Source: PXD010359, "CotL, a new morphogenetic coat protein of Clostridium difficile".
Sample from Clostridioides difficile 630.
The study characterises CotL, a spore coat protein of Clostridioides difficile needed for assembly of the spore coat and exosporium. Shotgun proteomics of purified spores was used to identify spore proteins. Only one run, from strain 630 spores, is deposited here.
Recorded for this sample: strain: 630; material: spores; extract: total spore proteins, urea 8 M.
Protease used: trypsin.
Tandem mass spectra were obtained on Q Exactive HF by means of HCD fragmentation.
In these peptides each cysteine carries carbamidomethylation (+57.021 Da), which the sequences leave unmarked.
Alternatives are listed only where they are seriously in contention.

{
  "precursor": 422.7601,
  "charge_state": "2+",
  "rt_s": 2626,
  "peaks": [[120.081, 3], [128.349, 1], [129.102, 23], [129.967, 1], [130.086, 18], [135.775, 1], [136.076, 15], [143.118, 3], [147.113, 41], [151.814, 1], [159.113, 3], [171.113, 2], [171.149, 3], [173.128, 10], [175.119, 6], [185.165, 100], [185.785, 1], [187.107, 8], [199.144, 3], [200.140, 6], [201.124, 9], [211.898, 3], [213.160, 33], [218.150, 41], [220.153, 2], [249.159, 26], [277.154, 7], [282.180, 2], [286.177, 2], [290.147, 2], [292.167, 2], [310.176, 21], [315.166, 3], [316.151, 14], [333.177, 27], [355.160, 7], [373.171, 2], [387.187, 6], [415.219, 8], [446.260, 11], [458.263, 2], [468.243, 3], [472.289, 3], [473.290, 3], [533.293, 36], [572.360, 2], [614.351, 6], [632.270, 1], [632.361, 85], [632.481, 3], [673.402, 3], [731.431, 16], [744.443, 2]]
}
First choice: IVVSIDAK
Confidence: 99%
Close rivals: n/a
PTMs: none; Error: -1.1 ppm; Share of listed intensity explained: 78%; Source protein: 1-(5-phosphoribosyl)-5-[(5-phosphoribosylamino)methylideneamino] imidazole-4-carboxamide isomerase (hisA, Q18C71); Position in protein: 124-131; Organism: Clostridioides difficile; Precursor neutral mass: 843.506 Da; Stretches of unproven order: none
Annotation: a2+ 185.165, y6+ 632.361, y1+ 147.113, y2+ 218.150, y5+ 533.293, b2+ 213.160, y3+ 333.177, y1-H2O+ 129.102, y1-NH3+ 130.086, y7+ 731.431, y3-NH3+ 316.151, y4+ 446.260, y2-NH3+ 201.124, VS internal 187.107, VSID internal 415.219, y6-H2O+ 614.351, y2-H2O+ 200.140, SIDA internal 387.187, VS-CO internal 159.113, VV-CO internal 171.149, y3-H2O+ 315.166, VV internal 199.144, VVS internal 286.177